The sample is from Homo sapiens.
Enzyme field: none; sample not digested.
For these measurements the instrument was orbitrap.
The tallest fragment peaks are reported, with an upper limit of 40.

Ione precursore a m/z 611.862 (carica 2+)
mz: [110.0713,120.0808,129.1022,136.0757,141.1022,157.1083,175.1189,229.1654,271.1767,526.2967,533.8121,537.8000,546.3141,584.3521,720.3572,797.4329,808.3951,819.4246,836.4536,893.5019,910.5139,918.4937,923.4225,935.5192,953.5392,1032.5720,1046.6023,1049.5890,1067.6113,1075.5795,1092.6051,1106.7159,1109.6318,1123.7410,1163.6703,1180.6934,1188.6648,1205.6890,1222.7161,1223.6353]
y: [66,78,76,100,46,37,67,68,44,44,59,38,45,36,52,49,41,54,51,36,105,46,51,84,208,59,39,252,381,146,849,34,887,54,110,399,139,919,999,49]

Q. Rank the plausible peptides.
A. RRFNYVVRL (99%)

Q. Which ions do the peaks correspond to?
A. Imm-F 120.0808, Imm-Y 136.0757, y2-NH3+ 271.1767, y8++ 533.8121, b8-NH3++ 537.8000, b8++ 546.3141, b5-NH3+ 720.3572, b6-NH3+ 819.4246, b6+ 836.4536, y7+ 910.5139, b7-NH3+ 918.4937, b7+ 935.5192, y8-NH3+ 1049.5890, precursor+ 1222.7161

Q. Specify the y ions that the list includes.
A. y7 and y8.